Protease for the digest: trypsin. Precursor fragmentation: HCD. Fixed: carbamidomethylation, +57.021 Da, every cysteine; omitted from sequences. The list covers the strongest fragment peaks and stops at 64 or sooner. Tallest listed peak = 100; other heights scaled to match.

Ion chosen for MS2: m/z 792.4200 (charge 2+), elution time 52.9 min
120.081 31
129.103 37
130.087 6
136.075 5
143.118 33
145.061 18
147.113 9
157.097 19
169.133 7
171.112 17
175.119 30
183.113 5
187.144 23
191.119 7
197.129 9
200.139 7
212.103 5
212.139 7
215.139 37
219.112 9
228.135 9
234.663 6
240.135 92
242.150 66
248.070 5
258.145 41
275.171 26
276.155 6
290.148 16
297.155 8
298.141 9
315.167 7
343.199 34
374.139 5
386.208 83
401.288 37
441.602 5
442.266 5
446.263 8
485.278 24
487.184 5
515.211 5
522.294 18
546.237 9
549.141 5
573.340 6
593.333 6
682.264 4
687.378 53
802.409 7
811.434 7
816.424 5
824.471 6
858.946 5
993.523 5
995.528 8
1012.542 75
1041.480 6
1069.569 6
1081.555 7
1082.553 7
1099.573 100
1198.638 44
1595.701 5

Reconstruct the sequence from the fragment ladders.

The precursor at m/z 792.4200, charge 2+, has a neutral mass of 1582.825 Da.

y ladder (C-terminus first), start = water + proton (19.018):
y1 175.119: +156.101 = R
y3 401.288: +226.169 = perhaps L/I + L/I
y5 573.340: +172.052 = a mass that would fit D + G
y6 687.378: +114.038 = N
y7 802.409: +115.031 = D
y9 1012.542: +210.133 = a mass that would fit L/I + P
y10 1099.573: +87.031 = S
y11 1198.638: +99.065 = V
Last y ion to whole peptide (MH+): 385.19 = residues not identified by this step

b series, read from the N-terminus, beginning at a proton (1.007):
b? 145.061: +144.054 = a mass that would fit G + S
b? 258.145: +113.084 = L/I
b? 386.208: +128.063 = Q
b? 485.278: +99.070 = V

These singly charged ions give only part of the sequence: (144.054 Da)LQVS(210.133 Da)DN(172.052 Da)(226.169 Da)R. L stands for leucine or isoleucine, which have the same mass.

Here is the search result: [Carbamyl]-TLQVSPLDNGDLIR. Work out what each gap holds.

144.054: [Carbamyl]-T, 144.053 by calculation
210.133: PL, 210.137 by calculation
172.052: GD, 172.048 by calculation
226.169: LI, 226.168 by calculation
Peptide mass: 1582.831 Da (calculated).

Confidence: 99%
Labelled peaks:
y1	175.119
y3	401.288
y5	573.340
y6	687.378
y7	802.409
y9	1012.542
y10	1099.573
y11	1198.638
b1	145.061
b2	258.145
b3	386.208
b4	485.278
y9-17	995.528
y10-18	1081.555
y10-17	1082.553
b2-18	240.135
int(QV-28)	200.139
int(QV)	228.135
int(LQ)	242.150
int(QVS-18)	297.155
int(QVS)	315.167